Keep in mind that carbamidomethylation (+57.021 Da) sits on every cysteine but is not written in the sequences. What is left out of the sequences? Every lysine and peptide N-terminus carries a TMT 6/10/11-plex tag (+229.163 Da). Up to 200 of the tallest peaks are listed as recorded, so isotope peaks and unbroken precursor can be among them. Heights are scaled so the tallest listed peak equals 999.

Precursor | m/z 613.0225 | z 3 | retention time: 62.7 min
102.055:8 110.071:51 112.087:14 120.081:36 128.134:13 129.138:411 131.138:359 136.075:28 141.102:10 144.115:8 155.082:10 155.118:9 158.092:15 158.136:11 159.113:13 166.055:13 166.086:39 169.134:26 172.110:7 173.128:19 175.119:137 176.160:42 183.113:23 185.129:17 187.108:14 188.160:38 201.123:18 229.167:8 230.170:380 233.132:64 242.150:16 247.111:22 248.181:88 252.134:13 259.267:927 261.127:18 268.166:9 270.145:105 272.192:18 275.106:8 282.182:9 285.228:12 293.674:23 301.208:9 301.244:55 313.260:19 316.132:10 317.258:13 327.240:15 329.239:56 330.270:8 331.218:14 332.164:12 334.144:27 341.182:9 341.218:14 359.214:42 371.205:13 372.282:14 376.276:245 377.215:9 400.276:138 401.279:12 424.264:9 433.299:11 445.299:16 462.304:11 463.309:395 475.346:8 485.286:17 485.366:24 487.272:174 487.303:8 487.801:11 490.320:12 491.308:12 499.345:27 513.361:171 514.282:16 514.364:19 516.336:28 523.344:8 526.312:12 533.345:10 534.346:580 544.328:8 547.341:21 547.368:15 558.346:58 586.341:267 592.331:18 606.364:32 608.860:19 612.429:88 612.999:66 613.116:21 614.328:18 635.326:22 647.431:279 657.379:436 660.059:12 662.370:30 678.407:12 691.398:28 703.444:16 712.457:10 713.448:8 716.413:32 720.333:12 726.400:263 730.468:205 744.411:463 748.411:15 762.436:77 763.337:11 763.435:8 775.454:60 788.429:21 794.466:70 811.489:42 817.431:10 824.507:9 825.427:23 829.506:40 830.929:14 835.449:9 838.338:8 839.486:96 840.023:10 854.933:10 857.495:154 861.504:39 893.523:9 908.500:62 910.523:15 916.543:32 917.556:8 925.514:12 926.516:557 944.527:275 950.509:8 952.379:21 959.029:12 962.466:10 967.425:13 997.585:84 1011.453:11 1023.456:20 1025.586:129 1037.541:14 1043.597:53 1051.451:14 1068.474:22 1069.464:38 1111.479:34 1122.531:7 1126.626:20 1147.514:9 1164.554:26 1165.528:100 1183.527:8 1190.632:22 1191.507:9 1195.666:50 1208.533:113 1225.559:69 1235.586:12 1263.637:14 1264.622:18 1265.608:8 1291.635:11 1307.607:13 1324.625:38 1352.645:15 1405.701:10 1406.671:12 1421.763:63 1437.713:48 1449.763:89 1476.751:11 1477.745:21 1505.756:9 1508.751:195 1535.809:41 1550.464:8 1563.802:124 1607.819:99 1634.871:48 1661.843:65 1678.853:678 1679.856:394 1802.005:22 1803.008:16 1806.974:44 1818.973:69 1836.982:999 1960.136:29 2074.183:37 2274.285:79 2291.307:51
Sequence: EQVASLSVM[Oxidation]IASK (prob. 99%)
Modified residues: oxidation on M9 | Chemical formula: C74[13C]8H143N17[15N]2O25S | Theoretical neutral mass: 1836.0432 Da | Precursor error: +1.3 ppm | Explained intensity: 44% | Bond coverage: 12 of 12 | From protein: ATP synthase subunit b (atpF, P37814) | Residues: 132-144
Fragment matches:
534.346  y3
926.516  b7-H2O
744.411  b5
657.379  b4
129.138  reporter ion
463.309  y2
230.170  intact tag
131.138  reporter ion
647.431  y4
944.527  b7
586.341  b3
726.400  b5-H2O
376.276  y1
730.468  y5-CH4SO
487.272  b2
857.495  b6
1025.586  b8-H2O
839.486  b6-H2O
794.466  y5
558.346  a3
1043.597  b8
359.214  b1
829.506  a6
716.413  a5
516.336  y3-H2O
334.144  int SVM[Oxidation]
1190.632  b9
445.299  y2-H2O
331.218  a1
128.134  reporter ion
332.164  int M[Oxidation]IA
316.132  int SVM[Oxidation]-H2O
102.055  E immonium

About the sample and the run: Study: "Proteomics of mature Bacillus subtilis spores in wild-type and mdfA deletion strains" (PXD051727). The sample material stems from Bacillus subtilis PY79. The digest was prepared with trypsin. MS instrument: Orbitrap Fusion.